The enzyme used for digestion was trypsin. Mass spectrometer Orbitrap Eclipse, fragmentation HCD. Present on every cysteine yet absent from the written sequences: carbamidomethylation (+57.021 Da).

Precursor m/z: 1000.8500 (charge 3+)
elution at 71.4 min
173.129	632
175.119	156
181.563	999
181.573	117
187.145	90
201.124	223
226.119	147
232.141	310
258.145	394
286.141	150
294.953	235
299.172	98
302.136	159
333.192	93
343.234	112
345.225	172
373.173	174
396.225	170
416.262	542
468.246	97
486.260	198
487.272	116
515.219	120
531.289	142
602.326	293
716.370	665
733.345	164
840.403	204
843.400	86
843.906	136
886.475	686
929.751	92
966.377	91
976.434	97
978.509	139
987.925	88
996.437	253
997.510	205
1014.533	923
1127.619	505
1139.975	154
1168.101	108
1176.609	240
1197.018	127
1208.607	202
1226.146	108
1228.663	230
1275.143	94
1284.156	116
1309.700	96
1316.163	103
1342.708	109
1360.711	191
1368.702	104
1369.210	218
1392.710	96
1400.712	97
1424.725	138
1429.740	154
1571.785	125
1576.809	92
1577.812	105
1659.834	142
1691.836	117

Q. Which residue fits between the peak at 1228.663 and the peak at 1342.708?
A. Measured gap 114.045 versus residue mass 114.043: a match to asparagine (N).

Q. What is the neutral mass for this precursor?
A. That works out to 2999.528 Da: (m/z − 1.00728) × 3.

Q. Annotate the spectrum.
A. 175.12 (y1 +R) | 232.14 (y2 +G) | 345.23 (y3 +L) | 416.26 (y4 +A) | 531.29 (y5 +D) | 602.33 (y6 +A) | 716.37 (y7 +N) | 886.48 (y8 +K(+42.01)) | 1014.53 (y9 +Q) | 1127.62 (y10 +L) | 1228.66 (y11 +T) | 1342.71 (y12 +N) | 1429.74 (y13 +S) | 1576.81 (y14 +F) | 1691.84 (y15 +D) | 1208.61 (y21(2+)) | 1400.71 (y25(2+)) | 201.12 (b2 +SL) | 258.15 (b3 +G) | 486.26 (b5 +LD) | 1309.70 (b12) | 1424.73 (b13 +D) | 1571.79 (b14 +F) | 997.51 (y9-17) | 1176.61 (y21-64(2+)) | 1368.70 (y25-64(2+)) | 468.25 (b5-18) | 173.13 (a2) | 286.14 (internal-GLD) | 299.17 (internal-QK(+42.01)) | 1369.21 (y25-64(2+)+i) | 1577.81 (y14+i)

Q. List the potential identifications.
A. SLGLDVPRPM(+15.99)QVDFSNTLQK(+42.01)NADALGR
Confidence: 99%

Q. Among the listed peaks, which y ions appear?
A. y1, y2, y3, y4, y5, y6, y7, y8, y9, y10, y11, y12, y13, y14, y15, y21 and y25.